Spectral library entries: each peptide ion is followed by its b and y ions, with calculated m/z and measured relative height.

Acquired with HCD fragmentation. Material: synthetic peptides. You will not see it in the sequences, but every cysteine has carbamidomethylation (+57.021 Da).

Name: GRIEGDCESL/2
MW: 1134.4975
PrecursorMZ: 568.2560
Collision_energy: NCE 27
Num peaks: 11
132.102 33 y1
219.134 59 y2
348.177 5 y3
394.671 11 b7++
456.257 22 b4
459.193 20 b8++
513.278 8 b5
628.305 27 b6
788.336 51 b7
917.378 100 b8
1004.410 51 b9

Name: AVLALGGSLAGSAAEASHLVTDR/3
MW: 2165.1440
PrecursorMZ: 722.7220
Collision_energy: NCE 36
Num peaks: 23
171.113 99 b2
175.119 67 y1
284.197 100 b3
290.146 8 y2
355.234 53 b4
391.194 18 y3
490.262 26 y4
549.781 8 y10++
585.299 8 y11++
603.346 21 y5
657.326 25 y13++
692.844 25 y14++
740.405 27 y6
749.386 10 y15++
827.437 49 y7
898.474 45 y8
1027.517 49 y9
1098.554 50 y10
1169.591 27 y11
1256.623 28 y12
1313.644 80 y13
1384.682 47 y14
1497.766 8 y15

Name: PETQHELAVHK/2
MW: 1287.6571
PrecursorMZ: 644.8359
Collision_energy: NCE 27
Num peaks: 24
147.113 23 y1
227.103 53 b2
284.172 85 y2
328.150 20 b3
383.240 20 y3
417.235 10 y7++
453.719 8 b8++
454.277 17 y4
456.209 21 b4
531.788 66 y9++
567.361 24 y5
571.783 57 b10++
593.268 22 b5
596.309 22 y10++
696.404 23 y6
722.310 28 b6
833.463 55 y7
835.394 25 b7
906.432 45 b8
961.521 12 y8
1005.500 100 b9
1062.569 41 y9
1142.559 16 b10
1191.612 7 y10

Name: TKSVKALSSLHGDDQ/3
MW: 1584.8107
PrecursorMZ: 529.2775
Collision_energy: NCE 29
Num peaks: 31
147.076 48 y1
230.150 44 b2
262.103 13 y2
272.676 2 b5++
308.195 9 b6++
317.182 6 b3
364.737 13 b7++
408.253 3 b8++
416.250 8 b4
429.683 1 y8++
434.152 5 y4
544.345 10 b5
571.211 14 y5
576.840 14 b11++
585.791 22 y11++
605.351 5 b12++
615.382 7 b6
635.325 6 y12++
662.865 21 b13++
678.841 92 y13++
684.295 4 y6
720.378 100 b14++
728.466 4 b7
742.889 6 y14++
771.327 11 y7
815.499 2 b8
858.359 31 y8
971.443 11 y9
1015.615 5 b10
1042.480 12 y10
1170.575 3 y11

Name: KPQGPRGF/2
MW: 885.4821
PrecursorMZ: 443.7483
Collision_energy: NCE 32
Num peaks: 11
166.086 2 y1
223.108 1 y2
226.155 6 b2
354.214 2 b3
361.209 1 b7++
379.209 1 y3
379.701 35 y7++
476.262 5 y4
533.283 32 y5
661.342 29 y6
758.394 100 y7

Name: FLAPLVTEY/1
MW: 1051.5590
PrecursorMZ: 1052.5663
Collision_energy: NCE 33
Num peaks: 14
182.081 6 y1
261.160 100 b2
311.124 23 y2
332.197 61 b3
412.171 33 y3
429.250 51 b4
511.240 19 y4
542.334 54 b5
624.324 3 y5
641.402 24 b6
721.377 93 y6
742.450 4 b7
792.414 14 y7
871.492 3 b8

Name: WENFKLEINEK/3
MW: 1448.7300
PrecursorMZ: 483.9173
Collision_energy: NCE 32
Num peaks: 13
147.113 26 y1
316.129 11 b2
390.198 31 y3
430.172 4 b3
437.256 10 y7++
503.282 36 y4
510.790 12 y8++
567.811 21 y9++
577.241 3 b4
632.325 100 y5
745.409 71 y6
873.504 20 y7
1020.572 7 y8

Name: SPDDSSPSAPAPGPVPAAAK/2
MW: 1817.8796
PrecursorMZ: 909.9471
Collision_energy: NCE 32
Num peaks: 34
147.113 5 y1
185.092 9 b2
218.150 7 y2
289.187 9 y3
300.119 8 b3
360.224 3 y4
415.146 27 b4
457.277 81 y5
488.285 2 y11++
502.178 12 b5
523.803 2 y12++
556.345 1 y6
589.210 12 b6
615.846 7 y14++
653.398 8 y7
659.362 2 y15++
686.263 2 b7
710.420 6 y8
773.295 4 b8
807.472 100 y9
844.332 13 b9
866.431 10 y19++
878.509 9 y10
975.562 88 y11
1012.422 14 b11
1046.599 15 y12
1133.631 10 y13
1166.496 3 b13
1230.684 73 y14
1317.716 11 y15
1362.617 8 b15
1404.748 8 y16
1519.775 2 y17
1634.802 5 y18

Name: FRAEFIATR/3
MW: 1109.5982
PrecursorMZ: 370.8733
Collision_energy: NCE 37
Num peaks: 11
175.119 43 y1
252.632 1 b4++
276.167 19 y2
304.177 16 b2
347.204 100 y3
375.214 8 b3
460.288 16 y4
504.257 68 b4
607.356 2 y5
651.325 14 b5
736.399 2 y6

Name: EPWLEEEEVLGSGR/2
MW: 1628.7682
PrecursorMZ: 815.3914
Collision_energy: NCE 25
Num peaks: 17
232.140 7 y2
319.172 12 y3
376.194 62 y4
413.182 7 b3
489.278 39 y5
526.266 9 b4
588.346 18 y6
609.304 7 y11++
655.309 6 b5
702.344 17 y12++
717.389 19 y7
750.870 16 y13++
846.432 40 y8
975.474 67 y9
1104.517 100 y10
1217.601 28 y11
1403.680 12 y12

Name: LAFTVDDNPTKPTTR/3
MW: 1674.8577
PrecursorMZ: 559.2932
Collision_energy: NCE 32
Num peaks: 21
175.119 21 y1
185.128 71 b2
276.167 4 y2
332.197 6 b3
400.735 21 y7++
433.245 4 b4
457.756 25 y8++
474.267 100 y4
515.270 29 y9++
572.783 63 y10++
602.362 16 y5
622.318 100 y11++
672.841 99 y12++
703.410 12 y6
746.376 91 y13++
781.894 34 y14++
800.462 63 y7
914.505 21 y8
1029.532 11 y9
1144.559 22 y10
1243.628 9 y11

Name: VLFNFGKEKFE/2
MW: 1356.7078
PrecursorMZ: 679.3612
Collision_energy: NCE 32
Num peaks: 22
148.060 16 y1
213.160 100 b2
295.129 45 y2
360.228 16 b3
423.224 25 y3
442.729 8 y7++
474.271 11 b4
499.751 30 y8++
552.266 19 y4
573.285 61 y9++
605.835 10 b10++
621.340 9 b5
629.827 28 y10++
680.361 15 y5
737.383 66 y6
806.456 4 b7
884.451 53 y7
935.499 13 b8
998.494 79 y8
1063.594 9 b9
1145.563 68 y9
1258.647 8 y10